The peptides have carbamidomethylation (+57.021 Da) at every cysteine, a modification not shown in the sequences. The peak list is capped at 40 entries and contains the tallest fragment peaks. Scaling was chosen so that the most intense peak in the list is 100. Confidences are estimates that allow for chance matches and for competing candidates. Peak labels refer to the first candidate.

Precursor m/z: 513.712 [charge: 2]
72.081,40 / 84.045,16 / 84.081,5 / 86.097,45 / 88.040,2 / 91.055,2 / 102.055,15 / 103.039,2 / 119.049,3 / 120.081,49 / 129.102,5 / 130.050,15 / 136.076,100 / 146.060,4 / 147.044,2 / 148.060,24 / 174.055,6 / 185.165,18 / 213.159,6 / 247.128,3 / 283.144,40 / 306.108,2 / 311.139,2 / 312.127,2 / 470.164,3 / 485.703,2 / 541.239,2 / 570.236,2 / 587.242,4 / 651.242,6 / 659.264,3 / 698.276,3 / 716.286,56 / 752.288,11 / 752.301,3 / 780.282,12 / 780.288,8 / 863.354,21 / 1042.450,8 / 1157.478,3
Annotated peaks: 148.06 is y1; 247.13 is y2; 659.26 is y6; 716.29 is y7; 863.35 is y8; 311.14 is b2; 780.29 is b7; 130.05 is y1-H2O; 698.28 is y7-H2O; 283.14 is a2; 752.30 is a7; 72.08 is imm V; 84.05 is imm E-H2O; 102.06 is imm E; 120.08 is imm F; 136.08 is imm Y
Top hit: YFGGFGEVE plus a sodium ion in place of a proton (+21.982 Da), site not determined
Probability: 0.90
Species: Homo sapiens

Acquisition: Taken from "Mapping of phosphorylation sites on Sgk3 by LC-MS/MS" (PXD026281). Sample organism: Homo sapiens. Recorded for this sample: strain: HEK 293T cells (expression host); material: purified recombinant Sgk3 protein; extract: GluC digest. Proteolysis: Glu-C. Acquisition was done on Q Exactive. Multiply charged fragments may be listed at their singly charged m/z, since the data were charge-deconvoluted.